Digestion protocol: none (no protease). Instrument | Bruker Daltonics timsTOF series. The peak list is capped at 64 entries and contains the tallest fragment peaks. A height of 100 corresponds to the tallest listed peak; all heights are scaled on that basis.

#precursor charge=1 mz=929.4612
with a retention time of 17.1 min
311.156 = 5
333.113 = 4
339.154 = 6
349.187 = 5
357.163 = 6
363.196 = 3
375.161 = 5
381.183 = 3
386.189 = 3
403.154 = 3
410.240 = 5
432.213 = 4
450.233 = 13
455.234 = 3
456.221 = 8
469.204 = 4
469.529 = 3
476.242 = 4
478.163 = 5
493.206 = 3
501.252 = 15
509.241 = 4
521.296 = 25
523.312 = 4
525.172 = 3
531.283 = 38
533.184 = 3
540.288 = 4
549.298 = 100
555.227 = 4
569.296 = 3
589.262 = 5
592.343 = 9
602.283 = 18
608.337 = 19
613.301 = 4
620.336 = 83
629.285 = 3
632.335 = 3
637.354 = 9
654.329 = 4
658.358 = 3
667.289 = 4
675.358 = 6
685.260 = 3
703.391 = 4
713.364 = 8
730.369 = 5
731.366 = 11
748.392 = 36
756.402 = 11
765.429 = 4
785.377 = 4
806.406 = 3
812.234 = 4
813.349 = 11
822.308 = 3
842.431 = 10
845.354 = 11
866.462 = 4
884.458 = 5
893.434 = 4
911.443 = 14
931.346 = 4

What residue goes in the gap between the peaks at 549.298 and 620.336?
The gap equals 71.038 and corresponds to alanine (A), which has a residue mass of 71.037.

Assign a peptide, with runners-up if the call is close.
SSFKVAQY
Assignment confidence: firm, 99%

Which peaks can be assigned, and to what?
{"int(SFK)": 363.196, "b4": 450.233, "b5-H2O": 531.283, "b5": 549.298, "a6": 592.343, "y5": 608.337, "b6": 620.336, "b7-NH3": 731.366, "b7": 748.392, "y7": 842.431, "parent-H2O": 911.443}

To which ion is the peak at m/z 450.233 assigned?
m/z 450.233 is identified as b4, representing the first 4 residues (SSFK), charge 1+.

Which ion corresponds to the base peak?
The peak at m/z 549.298 is assigned to b5, which represents the first 5 residues (SSFKV), charge 1+.

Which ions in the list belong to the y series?
y5 and y7.

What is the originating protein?
Chromodomain-helicase-DNA-binding protein 5 (CHD5, Q8TDI0), residues 1286 to 1293 (other genes whose proteins hold it: 2).